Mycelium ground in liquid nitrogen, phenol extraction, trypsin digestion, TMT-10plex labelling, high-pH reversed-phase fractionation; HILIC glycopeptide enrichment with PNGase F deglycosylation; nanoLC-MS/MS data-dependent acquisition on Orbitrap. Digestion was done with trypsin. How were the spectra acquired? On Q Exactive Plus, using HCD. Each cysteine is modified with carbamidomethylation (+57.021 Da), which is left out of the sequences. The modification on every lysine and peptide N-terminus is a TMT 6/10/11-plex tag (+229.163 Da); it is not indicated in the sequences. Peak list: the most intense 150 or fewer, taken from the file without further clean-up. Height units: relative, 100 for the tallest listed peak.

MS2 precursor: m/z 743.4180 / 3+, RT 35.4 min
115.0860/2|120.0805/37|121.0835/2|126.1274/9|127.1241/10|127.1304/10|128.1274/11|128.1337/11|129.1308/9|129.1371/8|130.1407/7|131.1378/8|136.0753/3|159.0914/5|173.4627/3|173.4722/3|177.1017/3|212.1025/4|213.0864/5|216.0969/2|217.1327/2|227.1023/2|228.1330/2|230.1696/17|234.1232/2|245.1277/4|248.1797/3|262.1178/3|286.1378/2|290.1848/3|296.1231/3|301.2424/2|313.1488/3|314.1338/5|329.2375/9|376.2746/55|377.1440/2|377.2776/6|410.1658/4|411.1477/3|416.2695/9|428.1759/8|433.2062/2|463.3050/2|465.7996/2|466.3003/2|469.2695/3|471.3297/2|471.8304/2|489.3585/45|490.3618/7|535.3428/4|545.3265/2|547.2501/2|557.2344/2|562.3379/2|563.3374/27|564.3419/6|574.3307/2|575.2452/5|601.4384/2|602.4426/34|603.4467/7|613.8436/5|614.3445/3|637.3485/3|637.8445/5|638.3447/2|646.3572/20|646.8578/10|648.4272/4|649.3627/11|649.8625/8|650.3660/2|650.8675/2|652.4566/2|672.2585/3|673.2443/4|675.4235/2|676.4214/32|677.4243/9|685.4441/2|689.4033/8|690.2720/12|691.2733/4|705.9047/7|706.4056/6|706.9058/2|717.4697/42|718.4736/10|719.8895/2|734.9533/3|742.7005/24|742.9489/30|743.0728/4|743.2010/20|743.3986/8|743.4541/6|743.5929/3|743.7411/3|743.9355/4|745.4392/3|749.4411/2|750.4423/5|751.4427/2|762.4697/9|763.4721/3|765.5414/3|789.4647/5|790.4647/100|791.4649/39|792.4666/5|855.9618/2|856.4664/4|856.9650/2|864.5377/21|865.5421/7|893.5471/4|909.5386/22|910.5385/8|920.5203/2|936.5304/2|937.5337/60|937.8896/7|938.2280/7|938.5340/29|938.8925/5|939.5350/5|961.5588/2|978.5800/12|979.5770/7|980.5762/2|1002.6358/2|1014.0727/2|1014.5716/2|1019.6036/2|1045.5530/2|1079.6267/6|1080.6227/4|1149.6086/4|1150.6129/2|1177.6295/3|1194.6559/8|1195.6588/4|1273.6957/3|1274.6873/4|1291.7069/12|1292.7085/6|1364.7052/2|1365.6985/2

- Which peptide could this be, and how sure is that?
  VSFLNFPN[Deamidated]TNFDLLK [almost certain, 99%]

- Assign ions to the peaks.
  790.4647 b5, 937.5337 b6, 376.2746 y1, 489.3585 y2, 717.4697 y4, 791.4649 b5 M+1, 120.0805 imm(F), 602.4426 y3, 676.4214 b4, 938.5340 b6 M+1, 563.3374 b3, 909.5386 a6, 864.5377 y5, 646.3572 y9 2+, 230.1696 cleaved tag, 1291.7069 y9, 690.2720 PN[Deamidated]TNFD internal, 978.5800 y6, 128.1274 tag reporter, 128.1337 tag reporter, 127.1304 tag reporter, 646.8578 y9 2+ M+1, 127.1241 tag reporter, 718.4736 y4 M+1, 677.4243 b4 M+1, 129.1308 tag reporter, 762.4697 a5, 329.2375 b1, 126.1274 tag reporter, 416.2695 b2, 129.1371 tag reporter, 1194.6559 y8, 131.1378 tag reporter, 428.1759 PN[Deamidated]TN internal, 910.5385 a6 M+1, 130.1407 tag reporter, 490.3618 y2 M+1, 603.4467 y3 M+1, 865.5421 y5 M+1, 979.5770 y6 M+1, 564.3419 b3 M+1, 1292.7085 y9 M+1, 1079.6267 y7, 377.2776 y1 M+1, 213.0864 PN[Deamidated] internal, 792.4666 b5 M+2, 575.2452 PN[Deamidated]TNF internal, 939.5350 b6 M+2, 314.1338 PN[Deamidated]T internal, 637.8445 y9-NH3 2+, 1149.6086 b8, 535.3428 a3, 245.1277 FP internal, 1195.6588 y8 M+1, 1080.6227 y7 M+1, 648.4272 a4, 691.2733 PN[Deamidated]TNFD internal M+1, 1274.6873 y9-NH3, 296.1231 PN[Deamidated]T-H2O internal, 1273.6957 y9-H2O, 262.1178 NF internal, 637.3485 y9-H2O 2+, 763.4721 a5 M+1, 1177.6295 y8-NH3, 545.3265 b3-H2O, 234.1232 NF-CO internal, 961.5588 y6-NH3, 216.0969 TN internal, 1150.6129 b8 M+1, 638.3447 y9-NH3 2+ M+1, 121.0835 imm(F) M+1, 980.5762 y6 M+2, 377.1440 NFD internal, 217.1327 FP-CO internal, 719.8895 y10 2+, 301.2424 a1, 1365.6985 b10 M+1, 228.1330 LN internal, 1364.7052 b10

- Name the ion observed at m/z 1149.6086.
  m/z 1149.6086: b8, the first 8 residues (VSFLNFPN), charge 1+.

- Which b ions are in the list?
  b1, b2, b3, b4, b5, b6, b8 and b10.

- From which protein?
  Xaa-Pro aminopeptidase (CTHT_0021370, G0S3I4, Chaetomium thermophilum), residues 154 to 168.

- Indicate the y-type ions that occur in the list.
  y1, y2, y3, y4, y5, y6, y7, y8, y9 and y10.